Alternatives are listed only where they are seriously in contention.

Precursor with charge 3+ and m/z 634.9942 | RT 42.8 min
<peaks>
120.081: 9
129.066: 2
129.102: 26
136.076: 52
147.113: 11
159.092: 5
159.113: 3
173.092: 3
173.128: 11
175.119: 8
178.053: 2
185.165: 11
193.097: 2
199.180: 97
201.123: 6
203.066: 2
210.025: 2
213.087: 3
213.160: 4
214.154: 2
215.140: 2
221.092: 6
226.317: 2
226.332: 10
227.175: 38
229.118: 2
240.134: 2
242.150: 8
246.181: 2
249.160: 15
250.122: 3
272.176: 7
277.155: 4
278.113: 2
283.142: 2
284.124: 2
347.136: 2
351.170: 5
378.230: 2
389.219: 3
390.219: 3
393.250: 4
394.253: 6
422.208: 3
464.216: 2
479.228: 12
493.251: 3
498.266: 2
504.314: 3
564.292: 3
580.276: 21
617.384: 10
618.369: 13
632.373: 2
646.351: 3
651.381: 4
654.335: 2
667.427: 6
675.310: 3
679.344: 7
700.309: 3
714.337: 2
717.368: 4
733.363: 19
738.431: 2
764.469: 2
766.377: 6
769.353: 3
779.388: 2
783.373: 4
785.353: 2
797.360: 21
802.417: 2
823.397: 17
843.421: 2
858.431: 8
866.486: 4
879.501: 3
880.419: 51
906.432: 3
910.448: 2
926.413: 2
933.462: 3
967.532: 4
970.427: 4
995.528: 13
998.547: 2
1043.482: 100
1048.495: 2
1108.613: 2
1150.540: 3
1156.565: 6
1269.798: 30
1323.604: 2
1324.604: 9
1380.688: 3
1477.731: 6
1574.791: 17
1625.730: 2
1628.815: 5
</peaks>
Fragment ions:
- y1 +R, 175.12
- y6, 646.35
- y8 +PD, 858.43
- y13, 1380.69
- y14 +P, 1477.73
- y15 +P, 1574.79
- b2 +SL, 201.12
- y15-NH3(2+), 779.39
- y16-NH3(2+), 843.42
- a2, 173.13
Sequence: SLQPPPGRPDPDLSSSPR
Conf.: 0.90
PTMs: none
Calculated mass: 1901.9595 Da
Precursor mass error: +0.6 ppm
Intensity explained: 8%
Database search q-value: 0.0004
From protein: Serine/threonine-protein kinase BRSK1 (Brsk1, B2DD29)
Organism: Rattus norvegicus
Observed mass: 1901.961 Da
Order taken from the database: S1-L2, P6-D10, P11-D12, L13-P17

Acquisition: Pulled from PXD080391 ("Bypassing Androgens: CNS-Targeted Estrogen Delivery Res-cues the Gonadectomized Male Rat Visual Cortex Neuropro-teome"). Sample source (organism): Rattus norvegicus. Recorded for this sample: strain: Brown Norway; material: visual cortex. The peptides result from digestion with trypsin. Measured on Orbitrap Exploris 480.